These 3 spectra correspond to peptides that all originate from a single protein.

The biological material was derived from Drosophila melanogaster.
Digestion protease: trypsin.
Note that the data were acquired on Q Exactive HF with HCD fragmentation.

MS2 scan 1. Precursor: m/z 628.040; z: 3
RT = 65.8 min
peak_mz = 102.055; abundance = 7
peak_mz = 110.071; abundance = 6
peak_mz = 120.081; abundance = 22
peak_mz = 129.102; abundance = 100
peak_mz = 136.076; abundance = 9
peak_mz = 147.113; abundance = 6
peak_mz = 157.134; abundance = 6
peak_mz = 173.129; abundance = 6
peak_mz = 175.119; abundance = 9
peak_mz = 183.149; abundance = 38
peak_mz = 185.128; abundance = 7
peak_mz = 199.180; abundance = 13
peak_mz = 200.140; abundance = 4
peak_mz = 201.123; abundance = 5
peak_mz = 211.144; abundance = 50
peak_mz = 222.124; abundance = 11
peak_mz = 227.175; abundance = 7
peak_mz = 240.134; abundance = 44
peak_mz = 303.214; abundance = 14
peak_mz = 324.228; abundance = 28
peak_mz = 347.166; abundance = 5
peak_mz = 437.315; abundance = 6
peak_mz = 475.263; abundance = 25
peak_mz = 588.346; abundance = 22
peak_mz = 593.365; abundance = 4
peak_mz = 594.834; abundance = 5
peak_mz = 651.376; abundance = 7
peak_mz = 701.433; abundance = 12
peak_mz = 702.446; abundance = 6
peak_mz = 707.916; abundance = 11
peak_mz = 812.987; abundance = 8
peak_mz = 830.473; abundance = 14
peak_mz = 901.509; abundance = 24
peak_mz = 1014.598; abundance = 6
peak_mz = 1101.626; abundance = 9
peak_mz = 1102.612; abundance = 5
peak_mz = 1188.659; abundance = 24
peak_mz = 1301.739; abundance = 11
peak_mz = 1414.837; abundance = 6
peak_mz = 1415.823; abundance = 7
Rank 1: EKPIIISSIAELLGDRK, 99%
Assignments: 129.102: y1-H2O | 211.144: internal PI | 240.134: b2-H2O | 183.149: internal PI-CO | 324.228: internal PII | 475.263: y4 | 901.509: y8 | 1188.659: y11 | 588.346: y5 | 303.214: y2 | 830.473: y7 | 199.180: internal II-CO | 701.433: y6 | 1301.739: y12 | 707.916: y13++ | 1101.626: y10 | 812.987: y15++ | 102.055: a1 | 651.376: y12++ | 227.175: internal II | 185.128: internal IA | 1414.837: y13 | 437.315: internal PIII | 147.113: y1 | 157.134: internal IA-CO | 173.129: internal IS-CO | 1014.598: y9 | 594.834: y11++ | 201.123: internal IS

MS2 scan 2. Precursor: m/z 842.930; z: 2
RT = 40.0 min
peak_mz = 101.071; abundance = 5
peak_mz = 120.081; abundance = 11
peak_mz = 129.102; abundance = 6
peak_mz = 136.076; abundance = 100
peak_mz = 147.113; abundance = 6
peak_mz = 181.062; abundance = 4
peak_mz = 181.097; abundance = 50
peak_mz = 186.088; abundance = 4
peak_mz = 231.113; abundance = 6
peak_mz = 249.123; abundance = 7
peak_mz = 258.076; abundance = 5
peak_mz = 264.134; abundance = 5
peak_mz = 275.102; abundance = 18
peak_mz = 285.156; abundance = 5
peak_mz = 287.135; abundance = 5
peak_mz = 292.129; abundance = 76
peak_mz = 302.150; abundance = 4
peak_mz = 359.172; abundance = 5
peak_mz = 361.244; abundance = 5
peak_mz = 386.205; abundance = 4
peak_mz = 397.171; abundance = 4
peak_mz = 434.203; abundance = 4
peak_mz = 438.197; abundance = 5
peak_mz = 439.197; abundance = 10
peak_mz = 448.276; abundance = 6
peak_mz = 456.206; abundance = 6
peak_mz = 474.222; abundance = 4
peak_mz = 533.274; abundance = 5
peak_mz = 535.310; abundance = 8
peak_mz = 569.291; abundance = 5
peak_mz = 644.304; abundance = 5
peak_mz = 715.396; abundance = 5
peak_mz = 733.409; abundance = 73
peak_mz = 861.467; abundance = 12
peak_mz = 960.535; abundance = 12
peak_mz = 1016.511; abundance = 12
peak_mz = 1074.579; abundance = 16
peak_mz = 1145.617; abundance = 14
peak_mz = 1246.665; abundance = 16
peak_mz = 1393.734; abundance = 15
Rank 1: YQFTANVQPTSSTIK, 99%
Assignments: 136.076: imm(Y) | 292.129: b2 | 733.409: y7 | 275.102: b2-NH3 | 1074.579: y10 | 1246.665: y12 | 1393.734: y13 | 1145.617: y11 | 861.467: y8 | 960.535: y9 | 120.081: imm(F) | 439.197: b3 | 535.310: y5 | 249.123: internal FT | 231.113: internal FT-H2O | 147.113: y1 | 448.276: y4 | 129.102: y1-H2O | 285.156: internal ANV | 715.396: y7-H2O | 101.071: imm(Q) | 287.135: internal TAN | 264.134: a2 | 361.244: y3 | 386.205: internal TANV | 186.088: internal AN | 474.222: internal PTSST | 434.203: internal FTAN

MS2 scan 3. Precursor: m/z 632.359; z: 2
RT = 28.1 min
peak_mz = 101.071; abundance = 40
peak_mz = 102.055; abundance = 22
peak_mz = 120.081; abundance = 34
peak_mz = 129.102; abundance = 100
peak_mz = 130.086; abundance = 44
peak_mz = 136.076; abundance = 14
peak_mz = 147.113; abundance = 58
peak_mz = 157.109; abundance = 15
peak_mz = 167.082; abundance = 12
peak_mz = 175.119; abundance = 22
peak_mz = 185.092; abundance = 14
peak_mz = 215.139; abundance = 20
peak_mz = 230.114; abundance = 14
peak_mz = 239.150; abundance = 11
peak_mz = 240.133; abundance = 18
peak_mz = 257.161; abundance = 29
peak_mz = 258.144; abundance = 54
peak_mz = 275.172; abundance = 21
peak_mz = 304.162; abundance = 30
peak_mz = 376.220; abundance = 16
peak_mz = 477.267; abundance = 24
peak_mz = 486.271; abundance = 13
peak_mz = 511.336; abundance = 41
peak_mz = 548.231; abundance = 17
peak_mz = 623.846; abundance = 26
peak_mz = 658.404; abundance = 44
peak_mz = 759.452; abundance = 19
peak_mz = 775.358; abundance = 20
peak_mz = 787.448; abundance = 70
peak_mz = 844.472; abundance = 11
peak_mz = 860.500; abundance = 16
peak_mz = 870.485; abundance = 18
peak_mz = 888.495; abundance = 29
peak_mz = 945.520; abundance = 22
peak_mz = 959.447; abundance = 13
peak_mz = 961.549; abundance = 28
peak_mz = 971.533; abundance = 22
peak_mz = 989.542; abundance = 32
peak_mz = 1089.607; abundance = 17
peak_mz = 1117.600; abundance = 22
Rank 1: RQILFETTQK, 99%
Assignments: 129.102: y1-H2O | 787.448: b6 | 147.113: y1 | 258.144: y2-NH3 | 658.404: b5 | 130.086: y1-NH3 | 511.336: b4 | 101.071: imm(Q) | 120.081: imm(F) | 989.542: b8 | 257.161: y2-H2O | 888.495: b7 | 961.549: a8 | 623.846: precursor-NH3++ | 477.267: y4 | 1117.600: b9 | 971.533: b8-H2O | 102.055: imm(E) | 275.172: y2 | 759.452: a6 | 870.485: b7-H2O | 1089.607: a9 | 860.500: a7 | 376.220: y3 | 230.114: internal TQ | 486.271: b8-H2O++

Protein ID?
Apolipophorins (apolpp, Q9V496).